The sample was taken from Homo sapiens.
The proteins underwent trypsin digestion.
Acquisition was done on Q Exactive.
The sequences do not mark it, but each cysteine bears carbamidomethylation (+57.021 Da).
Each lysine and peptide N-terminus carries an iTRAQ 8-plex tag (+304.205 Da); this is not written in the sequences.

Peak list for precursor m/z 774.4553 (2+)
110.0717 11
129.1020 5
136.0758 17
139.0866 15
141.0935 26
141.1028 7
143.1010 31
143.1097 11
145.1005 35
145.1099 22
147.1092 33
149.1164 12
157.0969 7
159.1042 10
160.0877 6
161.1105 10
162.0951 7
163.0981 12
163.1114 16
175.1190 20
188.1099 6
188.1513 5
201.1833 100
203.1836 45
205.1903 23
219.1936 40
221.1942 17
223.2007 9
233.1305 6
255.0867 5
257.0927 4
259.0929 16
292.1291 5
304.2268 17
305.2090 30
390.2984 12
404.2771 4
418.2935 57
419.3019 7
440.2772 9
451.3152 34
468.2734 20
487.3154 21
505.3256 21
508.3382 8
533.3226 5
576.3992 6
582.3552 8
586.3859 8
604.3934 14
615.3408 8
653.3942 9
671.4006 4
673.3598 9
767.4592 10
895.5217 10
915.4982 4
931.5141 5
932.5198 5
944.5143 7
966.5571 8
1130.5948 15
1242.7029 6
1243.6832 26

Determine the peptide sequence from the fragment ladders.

Neutral precursor mass: 1546.896 Da, from m/z 774.4553 at charge 2+.

The y series is read from the C-terminus and starts from water plus a proton (19.018):
y1 451.3152: +432.2974 = K(+304.21)
y2 582.3552: +131.0400 = M
y3 653.3942: +71.0390 = A
y5 944.5143: +291.1201 = a gap (could be Q + Y, in either order)
The whole peptide (MH+) lies 603.39 above the last y ion, matching a gap (residues unknown)

Reading the b ions from the N-terminus, with a proton (1.007) as the start:
b1 418.2935: +417.2862 = L/I with the terminal +304.21
b2 505.3256: +87.0321 = S
b3 604.3934: +99.0678 = V
b4 767.4592: +163.0658 = Y
b5 895.5217: +128.0625 = Q
b6 966.5571: +71.0354 = A
Mass difference, last b ion to MH+ minus H2O: 563.34 = a gap (could be K(+304.21) + M, in either order)

The spectrum matches LSVYQAMK, whose calculated mass is 1546.900 Da. Note that the steps do not separate L from I.

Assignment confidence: very strong
Fragment annotation: [(451.3152, "y1"), (582.3552, "y2"), (653.3942, "y3"), (944.5143, "y5"), (418.2935, "b1"), (505.3256, "b2"), (604.3934, "b3"), (767.4592, "b4"), (895.5217, "b5"), (966.5571, "b6"), (487.3154, "b2-H2O"), (586.3859, "b3-H2O"), (390.2984, "a1"), (576.3992, "a3"), (136.0758, "imm. Y"), (305.2090, "intact tag")]